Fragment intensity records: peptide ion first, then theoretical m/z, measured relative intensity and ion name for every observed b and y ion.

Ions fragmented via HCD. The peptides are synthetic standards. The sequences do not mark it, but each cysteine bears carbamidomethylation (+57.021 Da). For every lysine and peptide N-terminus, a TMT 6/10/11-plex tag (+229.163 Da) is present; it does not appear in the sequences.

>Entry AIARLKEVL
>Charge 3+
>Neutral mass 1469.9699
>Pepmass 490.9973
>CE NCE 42
m/z (Th)	I(rel)	label
132.102	160	y1
231.170	220	y2
301.207	470	b1
321.218	240	b4^2
414.291	999	b2
529.350	300	y7^2
585.892	180	y8^2
620.911	40	b7^2
717.471	210	y4
754.514	170	b5
830.555	140	y5
//

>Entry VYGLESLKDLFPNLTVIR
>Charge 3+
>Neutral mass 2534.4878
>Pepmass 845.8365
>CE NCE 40
m/z (Th)	I(rel)	label
175.119	559	y1
288.203	90	y2
329.239	699	b1
387.271	70	y3
406.753	10	y7^2
488.319	80	y4
492.302	230	b2
549.323	290	b3
601.403	70	y5
662.407	230	b4
674.916	140	b8^2
715.446	60	y6
732.429	999	b9^2
772.972	90	y11^2
788.971	370	b10^2
791.450	330	b5
812.499	679	y7
829.514	60	y12^2
862.505	480	b11^2
873.030	160	y13^2
878.482	200	b6
911.032	20	b12^2
937.551	60	y14^2
959.567	290	y8
968.053	200	b13^2
991.566	100	b7
994.093	40	y15^2
1022.604	140	y16^2
1024.595	40	b14^2
1072.651	739	y9
1075.119	40	b15^2
1104.135	270	y17^2
1124.653	20	b16^2
1181.195	90	b17^2
1187.678	270	y10
1348.824	20	b8
1463.851	40	b9
1544.936	60	y11
1576.935	20	b10
1658.020	30	y12
1724.004	20	b11
1745.052	40	y13
1874.095	20	y14
//

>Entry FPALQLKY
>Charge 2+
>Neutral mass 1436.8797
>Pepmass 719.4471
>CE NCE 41
m/z (Th)	I(rel)	label
377.239	999	b1
474.291	130	b2
539.339	629	y2
545.328	290	b3
652.423	549	y3
658.413	320	b4
780.482	440	y4
786.471	420	b5
893.566	230	y5
964.603	120	y6
1061.656	859	y7
//

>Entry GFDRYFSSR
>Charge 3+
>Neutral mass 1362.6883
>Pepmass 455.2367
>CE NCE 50
m/z (Th)	I(rel)	label
175.119	999	y1
262.151	150	y2
287.192	669	b1
349.183	340	y3
353.198	250	b4^2
408.212	40	y6^2
434.260	280	b2
496.251	360	y4
549.287	669	b3
659.315	220	y5
//

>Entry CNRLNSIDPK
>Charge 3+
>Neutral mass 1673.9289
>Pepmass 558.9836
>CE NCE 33
m/z (Th)	I(rel)	label
237.168	20	y2^2
330.676	40	b3^2
376.276	40	y1
387.218	10	b4^2
444.240	30	b5^2
473.328	679	y2
487.756	30	b6^2
544.298	50	b7^2
588.355	50	y3
601.811	999	b8^2
701.440	10	y4
788.472	40	y5
1202.615	20	b8
//

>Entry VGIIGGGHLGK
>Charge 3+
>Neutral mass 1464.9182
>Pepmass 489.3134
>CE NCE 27
m/z (Th)	I(rel)	label
329.239	20	b1
342.224	170	y4^2
370.734	50	y5^2
376.276	60	y1
386.260	10	b2
399.245	30	y6^2
427.756	60	y7^2
433.297	869	y2
460.779	999	b8^2
484.298	40	y8^2
499.344	70	b3
517.321	280	b9^2
545.832	40	b10^2
546.381	500	y3
569.351	30	y10^2
612.428	40	b4
669.450	20	b5
683.440	10	y4
726.471	30	b6
783.493	270	b7
854.505	10	y7
920.552	20	b8
//

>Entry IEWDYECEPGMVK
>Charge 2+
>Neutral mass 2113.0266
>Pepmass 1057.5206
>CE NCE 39
m/z (Th)	I(rel)	label
343.254	390	b1
376.276	709	y1
472.297	589	b2
475.344	220	y2
606.385	80	y3
658.376	120	b3
663.406	70	y4
760.459	999	y5
773.403	849	b4
889.501	90	y6
936.466	130	b5
1049.532	110	y7
1065.509	220	b6
1178.575	50	y8
1225.540	120	b7
1341.638	90	y9
1354.582	250	b8
1456.665	50	y10
1508.656	50	b10
//

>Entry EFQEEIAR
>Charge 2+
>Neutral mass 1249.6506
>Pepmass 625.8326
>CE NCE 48
m/z (Th)	I(rel)	label
175.119	999	y1
246.156	160	y2
359.213	579	b1
488.283	180	y4
506.281	470	b2
634.340	509	b3
745.384	40	y6
763.382	500	b4
892.425	370	b5
//

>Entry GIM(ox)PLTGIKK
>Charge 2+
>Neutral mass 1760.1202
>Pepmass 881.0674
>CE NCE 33
m/z (Th)	I(rel)	label
287.192	400	b1
376.276	400	y1
400.276	999	b2
502.847	50	y5^2
547.311	729	b3
559.389	30	y6^2
607.915	559	y7^2
681.433	170	y8^2
693.433	330	b9^2
733.534	430	y2
737.975	30	y9^2
757.448	140	b5
846.618	120	y3
858.496	110	b6
903.639	559	y4
915.517	40	b7
1004.687	350	y5
1028.601	70	b8
1117.771	60	y6
1214.824	899	y7
1361.859	90	y8
1385.859	40	b9
//

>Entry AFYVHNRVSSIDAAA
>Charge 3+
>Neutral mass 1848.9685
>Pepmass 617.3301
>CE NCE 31
m/z (Th)	I(rel)	label
161.092	280	y2
232.129	20	y3
301.207	40	b1
424.237	40	b5^2
448.276	40	b2
559.309	60	b7^2
608.843	60	b8^2
611.339	140	b3
652.359	40	b9^2
695.875	120	b10^2
710.407	100	b4
752.417	80	b11^2
809.931	999	b12^2
845.449	440	b13^2
847.466	80	b5
880.968	40	b14^2
//

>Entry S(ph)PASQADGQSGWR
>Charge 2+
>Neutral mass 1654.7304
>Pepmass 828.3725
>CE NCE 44
m/z (Th)	I(rel)	label
175.119	500	y1
361.198	70	y2
397.169	200	b1
418.220	90	y3
505.252	100	y4
565.258	40	b3
633.310	30	y5
690.332	999	y6
805.359	60	y7
876.396	80	y8
1004.454	50	y9
1091.486	80	y10
1162.524	70	y11
1259.576	90	y12
//

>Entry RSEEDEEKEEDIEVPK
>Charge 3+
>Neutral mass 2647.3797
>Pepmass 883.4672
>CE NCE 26
m/z (Th)	I(rel)	label
376.276	40	y1
386.271	50	b1
423.711	20	b5^2
473.328	420	y2
572.397	110	y3
602.346	40	b3
701.440	60	y4
731.389	90	b4
772.950	100	y9^2
795.904	120	b9^2
814.524	390	y5
837.472	60	y10^2
846.415	260	b5
860.426	170	b10^2
901.993	390	y11^2
917.939	999	b11^2
929.551	70	y6
959.507	80	y12^2
974.481	100	b12^2
975.458	50	b6
1024.028	50	y13^2
1039.002	260	b13^2
1058.593	40	y7
1088.536	300	b14^2
1104.501	50	b7
1132.065	60	y15^2
//